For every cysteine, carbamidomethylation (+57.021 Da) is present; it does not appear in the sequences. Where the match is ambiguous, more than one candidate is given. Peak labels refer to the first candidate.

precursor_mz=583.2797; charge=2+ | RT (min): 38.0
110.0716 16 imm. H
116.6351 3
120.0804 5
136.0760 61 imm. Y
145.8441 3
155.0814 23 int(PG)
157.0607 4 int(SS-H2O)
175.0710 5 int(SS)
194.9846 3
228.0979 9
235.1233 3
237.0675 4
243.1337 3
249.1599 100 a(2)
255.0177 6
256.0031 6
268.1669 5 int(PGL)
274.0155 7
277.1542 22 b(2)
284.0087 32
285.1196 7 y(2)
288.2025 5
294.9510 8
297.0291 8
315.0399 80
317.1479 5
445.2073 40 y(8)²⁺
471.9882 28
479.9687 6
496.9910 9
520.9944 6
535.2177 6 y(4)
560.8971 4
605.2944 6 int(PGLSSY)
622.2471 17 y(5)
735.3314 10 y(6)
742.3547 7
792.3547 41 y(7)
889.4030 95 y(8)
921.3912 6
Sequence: LYPGLSSYHE (99%)
Mods: none
Elemental formula: C54H76N12O17
Theoretical neutral mass: 1164.5451 Da
Bond coverage: 6 of 9
From protein: SH3 domain-containing YSC84-like protein 1 (SH3YL1, Q96HL8)
Organism: Homo sapiens

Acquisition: Species: Homo sapiens. The method of fragmentation was HCD.